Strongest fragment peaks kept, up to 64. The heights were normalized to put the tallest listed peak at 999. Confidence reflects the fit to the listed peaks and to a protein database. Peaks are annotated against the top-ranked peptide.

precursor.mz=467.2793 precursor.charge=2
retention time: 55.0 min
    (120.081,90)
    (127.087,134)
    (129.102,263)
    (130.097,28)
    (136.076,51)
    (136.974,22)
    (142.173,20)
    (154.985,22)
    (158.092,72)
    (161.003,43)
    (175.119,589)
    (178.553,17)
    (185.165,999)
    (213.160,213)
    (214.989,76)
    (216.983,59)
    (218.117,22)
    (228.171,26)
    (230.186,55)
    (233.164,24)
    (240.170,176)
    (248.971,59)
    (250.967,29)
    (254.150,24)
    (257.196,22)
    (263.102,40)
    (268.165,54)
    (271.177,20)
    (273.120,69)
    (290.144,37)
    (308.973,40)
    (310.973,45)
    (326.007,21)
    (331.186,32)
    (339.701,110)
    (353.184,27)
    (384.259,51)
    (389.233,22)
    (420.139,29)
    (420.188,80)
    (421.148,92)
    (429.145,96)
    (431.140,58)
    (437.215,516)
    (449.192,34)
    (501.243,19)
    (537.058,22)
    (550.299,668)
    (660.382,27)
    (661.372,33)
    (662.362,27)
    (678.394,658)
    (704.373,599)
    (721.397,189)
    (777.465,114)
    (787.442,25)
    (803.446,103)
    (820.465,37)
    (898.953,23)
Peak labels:
| m/z | ion |
|---|---|
| 120.081 | immonium F |
| 129.102 | a1 |
| 158.092 | y1-NH3 |
| 175.119 | y1 |
| 228.171 | a2 |
| 240.170 | b4-H2O^2 |
| 263.102 | int. FD |
| 273.120 | y2-NH3 |
| 290.144 | y2 |
| 331.186 | y5-NH3^2 |
| 339.701 | y5^2 |
| 384.259 | b3 |
| 389.233 | y6^2 |
| 420.188 | y3-NH3 |
| 437.215 | y3 |
| 550.299 | y4 |
| 660.382 | y5-H2O |
| 661.372 | y5-NH3 |
| 678.394 | y5 |
| 777.465 | y6 |
Interpretation: (+43.01)-LVKIFDR
P(correct): 65%
Runners-up: LVK(+43.01)IFDR (confidence 20%)
Protein's organism: Salpingoeca rosetta; Measured neutral mass: 932.544 Da

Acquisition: Digested with trypsin.